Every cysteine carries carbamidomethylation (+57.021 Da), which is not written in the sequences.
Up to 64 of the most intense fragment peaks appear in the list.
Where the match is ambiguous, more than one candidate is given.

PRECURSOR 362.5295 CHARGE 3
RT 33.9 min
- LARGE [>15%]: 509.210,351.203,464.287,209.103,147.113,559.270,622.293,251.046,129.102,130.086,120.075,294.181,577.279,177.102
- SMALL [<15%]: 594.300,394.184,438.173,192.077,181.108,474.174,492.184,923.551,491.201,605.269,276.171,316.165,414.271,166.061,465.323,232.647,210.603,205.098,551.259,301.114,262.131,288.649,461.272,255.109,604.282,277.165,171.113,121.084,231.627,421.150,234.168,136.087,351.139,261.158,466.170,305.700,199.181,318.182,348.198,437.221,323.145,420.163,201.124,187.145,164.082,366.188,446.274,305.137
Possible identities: {"AHANDLIGFK": 0.99}
Modified residues: none
Molecular formula: C49H76N14O14
Theoretical neutral mass: 1084.5665 Da
Bonds covered: 7 of 9
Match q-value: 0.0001
Organism: Plasmodium falciparum
Neutral mass: 1084.567 Da
Order not fixed by the main ion series: A1-H2, A3-N4
Ions assigned: y1-H2O (129.102) | y1-NH3 (130.086) | y1 (147.113) | IG internal (171.113) | GF-CO internal (177.102) | a2 (181.108) | GF internal (205.098) | b2 (209.103) | y4 2+ (232.647) | b5 2+ (255.109) | b3-H2O (262.131) | y2-H2O (276.171) | y2 (294.181) | AND internal (301.114) | IGF internal (318.182) | HAN internal (323.145) | y3 (351.203) | a4 (366.188) | b4 (394.184) | HAND internal (438.173) | y4-H2O (446.274) | y4 (464.287) | b5-H2O (491.201) | b5-NH3 (492.184) | b5 (509.210) | a6 (594.300) | b6-H2O (604.282) | b6-NH3 (605.269) | b6 (622.293)

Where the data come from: Derived from Plasmodium falciparum 3D7. Recorded for this sample: strain: 3D7; material: schizont-stage parasites (saponin-lysed infected erythrocytes); treatment: vehicle (DMSO); time: 11 hours labelling, 34 to 45 hours post-invasion; medium: RPMI 1640 with Albumax II; extract: YnMyr-labelled proteins, neutravidin enriched. Protein digestion was performed with trypsin. These spectra were measured on Q Exactive.